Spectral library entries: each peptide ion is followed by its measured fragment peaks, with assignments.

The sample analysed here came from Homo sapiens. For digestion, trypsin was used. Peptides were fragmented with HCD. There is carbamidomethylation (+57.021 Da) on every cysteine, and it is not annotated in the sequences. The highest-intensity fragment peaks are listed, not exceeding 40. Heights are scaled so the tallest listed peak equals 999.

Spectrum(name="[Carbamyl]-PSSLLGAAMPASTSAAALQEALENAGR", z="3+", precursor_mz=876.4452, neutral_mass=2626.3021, data=[(104.053,111,"M immonium"),(113.071,108,"a1"),(120.081,244),(136.076,140),(141.066,180,"b1"),(169.097,117,"internal-PA"),(175.121,96,"y1"),(200.103,252,"a2"),(210.089,120,"b2-H2O"),(228.098,96,"b2"),(230.077,189),(232.140,164,"y2"),(242.151,96,"internal-LQ"),(279.109,483),(297.119,975,"b3-H2O"),(315.131,436,"b3"),(392.194,100),(410.203,999,"b4-H2O"),(417.222,226,"y4"),(428.215,769,"b4"),(541.298,342,"b5"),(546.264,224,"y5"),(598.320,393,"b6"),(657.319,102),(659.349,176,"y6"),(669.359,336,"b7"),(730.387,251,"y7"),(740.391,184,"b8"),(859.426,314,"y8"),(878.946,488,"y18++"),(944.467,164,"y19++"),(987.483,338,"y9"),(1100.566,367,"y10"),(1143.101,132),(1171.600,317,"y11"),(1242.641,292,"y12"),(1313.680,157,"y13"),(1400.714,190,"y14"),(1501.762,119,"y15"),(1756.883,268,"y18")])
ID confidence: confident, 99%

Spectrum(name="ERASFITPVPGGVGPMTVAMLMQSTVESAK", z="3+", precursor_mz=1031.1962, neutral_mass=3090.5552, data=[(120.081,85,"F immonium"),(147.113,112,"y1"),(155.081,114,"internal-PG"),(169.134,97),(212.103,133,"internal-PGG"),(218.150,108,"y2"),(283.177,164),(305.182,200,"y3"),(311.171,146,"internal-VPGG"),(312.138,96),(340.198,89),(368.193,130,"internal-PGGVG"),(369.158,102),(434.226,177,"y4"),(533.294,97,"y5"),(634.342,116,"y6"),(679.321,128),(704.373,207,"b6"),(721.372,312,"y7"),(787.408,118,"b7-H2O"),(805.421,400,"b7"),(840.432,108,"b17-H2O++"),(849.434,429,"y8"),(867.444,87),(889.970,138,"b18-H2O++"),(934.491,189,"b19++"),(973.549,279,"a9"),(980.472,554,"y9"),(1001.541,999,"b9"),(1046.020,369,"y21++"),(1093.556,293,"y10"),(1212.637,92,"b12"),(1224.596,322,"y11"),(1283.708,126,"a13"),(1295.632,494,"y12"),(1311.703,314,"b13"),(1368.728,258,"b14"),(1394.696,146,"y13"),(1495.741,103,"y14"),(1780.875,94,"y17")])
ID confidence: confident, 99%

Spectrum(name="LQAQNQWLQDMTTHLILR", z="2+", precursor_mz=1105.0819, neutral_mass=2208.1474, data=[(175.119,289,"y1"),(200.103,125,"internal-QA"),(204.086,76),(242.150,415,"b2"),(243.108,138,"internal-QN"),(288.203,235,"y2"),(313.187,175,"b3"),(401.146,111),(401.287,299,"y3"),(441.246,65,"b4"),(442.205,133,"internal-QAQN"),(472.180,66),(514.369,301,"y4"),(538.263,129,"b5-NH3"),(555.289,132,"b5"),(651.426,282,"y5"),(666.320,171,"b6-NH3"),(683.350,184,"b6"),(752.476,189,"y6"),(759.412,75),(853.536,283,"y7"),(984.563,488,"y8"),(985.009,66),(1090.489,67),(1096.555,165,"precursor-NH3++"),(1097.088,232),(1099.601,535,"y9"),(1100.584,245),(1210.609,135,"y10-NH3"),(1227.652,999,"y10"),(1340.734,957,"y11"),(1405.563,72),(1510.765,65),(1526.820,735,"y12"),(1529.789,70),(1638.813,74),(1654.895,222,"y13"),(1655.878,165),(1751.905,66,"y14-NH3"),(1768.924,309,"y14")])
ID confidence: confident, 99%

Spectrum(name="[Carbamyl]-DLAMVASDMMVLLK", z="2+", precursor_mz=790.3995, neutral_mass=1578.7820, data=[(119.049,86),(120.081,88),(129.102,22,"y1-H2O"),(130.086,67,"y1-NH3"),(133.086,59),(136.076,50),(147.113,125,"y1"),(185.129,20,"internal-LA"),(199.181,24),(201.124,40),(203.085,45,"internal-AM"),(203.121,45,"internal-MV-CO"),(231.116,20,"internal-MV"),(244.129,57,"a2"),(260.197,81,"y2"),(265.108,18),(272.124,678,"b2"),(300.154,18),(315.165,23,"a3"),(325.152,18,"b3-H2O"),(343.161,999,"b3"),(373.281,148,"y3"),(472.350,51,"y4"),(474.200,280,"b4"),(564.214,24),(573.269,108,"b5"),(635.250,94),(644.306,44,"b6"),(734.311,20),(734.428,21,"y6"),(748.339,41),(849.457,40,"y7"),(936.496,167,"y8"),(937.486,23),(1007.527,344,"y9"),(1106.596,210,"y10"),(1107.585,88),(1237.633,114,"y11"),(1238.621,50),(1308.667,44,"y12")])
ID confidence: confident, 99%